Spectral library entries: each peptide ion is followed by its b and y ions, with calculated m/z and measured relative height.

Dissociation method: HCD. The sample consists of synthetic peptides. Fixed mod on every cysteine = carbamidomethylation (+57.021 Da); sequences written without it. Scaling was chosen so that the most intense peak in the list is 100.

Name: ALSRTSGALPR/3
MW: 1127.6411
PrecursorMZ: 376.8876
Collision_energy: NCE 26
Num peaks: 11
175.119 2 y1
185.128 4 b2
272.172 6 y2
385.256 2 y3
456.293 1 y4
472.767 100 y9²⁺
513.314 2 y5
529.309 21 b5
673.363 3 b7
701.394 2 y7
744.400 2 b8

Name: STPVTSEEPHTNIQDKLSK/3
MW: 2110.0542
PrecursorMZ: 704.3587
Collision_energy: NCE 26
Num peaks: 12
147.113 3 y1
189.087 16 b2
234.145 3 y2
385.208 5 b4
475.324 3 y4
640.852 18 y11²⁺
769.894 5 y13²⁺
813.410 18 y14²⁺
863.934 100 y15²⁺
913.468 21 y16²⁺
945.536 3 y8
961.995 61 y17²⁺

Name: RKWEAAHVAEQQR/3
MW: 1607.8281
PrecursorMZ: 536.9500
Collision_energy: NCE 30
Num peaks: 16
175.119 7 y1
431.236 11 y3
434.225 26 y7²⁺
440.233 100 b7²⁺
489.767 44 b8²⁺
505.262 4 y9²⁺
525.286 15 b9²⁺
560.279 19 y4
589.807 7 b10²⁺
600.325 7 b4
631.316 96 y5
671.362 4 b5
730.384 48 y6
742.399 19 b6
867.443 4 y7
879.458 4 b7

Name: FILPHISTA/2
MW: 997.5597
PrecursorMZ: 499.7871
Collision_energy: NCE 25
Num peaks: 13
191.103 5 y2
261.160 56 b2
278.135 1 y3
369.711 5 y7²⁺
374.244 6 b3
528.278 16 y5
608.355 2 b5
625.330 47 y6
721.440 3 b6
738.414 100 y7
808.472 3 b7
851.499 9 y8
909.519 2 b8

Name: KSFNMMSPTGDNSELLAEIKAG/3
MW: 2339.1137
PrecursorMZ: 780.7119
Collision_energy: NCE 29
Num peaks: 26
147.076 12 y2
275.171 100 y3
388.255 42 y4
413.683 6 b7²⁺
477.246 7 b4
517.298 36 y5
588.335 97 y6
598.757 4 b11²⁺
608.286 22 b5
655.779 4 b12²⁺
699.295 31 b13²⁺
701.419 64 y7
739.327 50 b6
757.888 17 y15²⁺
763.816 8 b14²⁺
814.503 37 y8
820.358 17 b15²⁺
826.359 81 b7
876.900 10 b16²⁺
943.546 22 y9
1024.459 19 b9
1030.578 11 y10
1081.480 6 b10
1196.507 17 b11
1310.550 10 b12
1316.669 7 y13

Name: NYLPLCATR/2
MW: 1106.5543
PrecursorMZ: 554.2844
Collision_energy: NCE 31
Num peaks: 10
175.119 5 y1
278.114 22 b2
347.204 2 y3
359.189 15 y6²⁺
391.198 23 b3
415.731 5 y7²⁺
507.234 5 y4
620.318 4 y5
717.371 100 y6
830.455 22 y7

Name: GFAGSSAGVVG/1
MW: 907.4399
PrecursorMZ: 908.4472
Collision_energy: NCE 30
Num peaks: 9
175.108 34 y2
276.134 76 b3
333.156 87 b4
420.188 79 b5
507.220 34 b6
578.257 53 b7
635.278 92 b8
734.347 100 b9
833.415 47 b10

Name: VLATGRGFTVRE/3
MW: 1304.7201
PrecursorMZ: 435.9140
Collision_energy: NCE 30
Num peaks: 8
148.060 3 y1
213.160 8 b2
461.249 3 y8²⁺
504.278 1 y4
511.773 12 y9²⁺
547.291 100 y10²⁺
603.833 42 y11²⁺
708.367 2 y6

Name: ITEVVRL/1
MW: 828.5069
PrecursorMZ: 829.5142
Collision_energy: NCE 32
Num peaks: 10
215.139 4 b2
288.203 3 y2
344.182 14 b3
387.271 2 y3
443.250 16 b4
486.340 16 y4
542.318 4 b5
615.382 2 y5
698.420 15 b6
716.430 100 y6

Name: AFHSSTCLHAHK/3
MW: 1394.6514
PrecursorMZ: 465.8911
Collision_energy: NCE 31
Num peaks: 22
147.113 75 y1
219.113 20 b2
284.172 42 y2
355.209 34 y3
356.172 53 b3
383.195 10 y6²⁺
433.719 38 y7²⁺
443.204 11 b4
477.235 20 y8²⁺
492.268 65 y4
520.751 100 y9²⁺
556.751 10 b10²⁺
589.280 80 y10²⁺
605.352 31 y5
625.280 21 b11²⁺
631.283 11 b6
765.382 14 y6
866.430 38 y7
904.398 17 b8
953.462 18 y8
1040.494 18 y9
1041.457 21 b9

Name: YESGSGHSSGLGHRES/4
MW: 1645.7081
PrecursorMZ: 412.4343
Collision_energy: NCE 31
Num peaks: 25
106.050 11 y1
264.630 34 y4²⁺
293.113 15 b2
293.141 35 y5²⁺
349.683 7 y6²⁺
356.172 14 y10³⁺
375.179 14 y11³⁺
378.193 9 y7²⁺
391.194 26 y3
404.190 22 y12³⁺
421.709 10 y8²⁺
423.197 37 y13³⁺
452.208 43 y14³⁺
465.225 28 y9²⁺
528.253 32 y4
533.755 29 y10²⁺
562.266 24 y11²⁺
585.274 100 y5
605.782 25 y12²⁺
634.292 38 y13²⁺
677.808 14 y14²⁺
698.358 7 y6
755.379 15 y7
842.411 17 y8
929.444 22 y9